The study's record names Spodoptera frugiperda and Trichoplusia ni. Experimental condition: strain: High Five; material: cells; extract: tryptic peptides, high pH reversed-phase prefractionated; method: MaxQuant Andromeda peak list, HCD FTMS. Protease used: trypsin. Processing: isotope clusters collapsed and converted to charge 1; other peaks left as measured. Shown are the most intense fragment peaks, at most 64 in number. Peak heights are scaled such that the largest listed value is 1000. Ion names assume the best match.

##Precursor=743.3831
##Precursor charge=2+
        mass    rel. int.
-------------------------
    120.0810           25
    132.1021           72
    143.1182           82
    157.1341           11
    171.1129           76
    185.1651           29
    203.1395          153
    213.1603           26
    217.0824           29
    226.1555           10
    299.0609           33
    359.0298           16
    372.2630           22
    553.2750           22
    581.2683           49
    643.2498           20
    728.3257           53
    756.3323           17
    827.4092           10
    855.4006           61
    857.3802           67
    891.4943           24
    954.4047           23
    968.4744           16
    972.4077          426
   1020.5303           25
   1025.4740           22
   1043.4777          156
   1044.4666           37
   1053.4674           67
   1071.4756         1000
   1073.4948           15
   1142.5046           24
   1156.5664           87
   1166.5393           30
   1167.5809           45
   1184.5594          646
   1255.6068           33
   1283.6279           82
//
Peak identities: 132.1021 -> y1, 203.1395 -> y2, 217.0824 -> b2, 581.2683 -> b6, 857.3802 -> b8, 972.4077 -> b9, 1071.4756 -> b10, 1184.5594 -> b11, 1283.6279 -> b12, 954.4047 -> b9-18, 1053.4674 -> b10-18, 1166.5393 -> b11-18, 553.2750 -> a6, 1043.4777 -> a10, 1156.5664 -> a11, 143.1182 -> LG-28 internal, 171.1129 -> LG internal, 185.1651 -> VI-28 internal, 213.1603 -> VI internal, 120.0810 -> immonium F
Candidate sequences:
* SELGGHFEDVIVAL 0.99
Modifications: none
Formula: C67H104N16O22
Precursor error: +0.4 ppm
Bond coverage: 8 of 13
Observed mass: 1484.752 Da
Cleavage: one end was not made by the enzyme
Order not shown by the fragments: S1-E2, L3-H6, F7-E8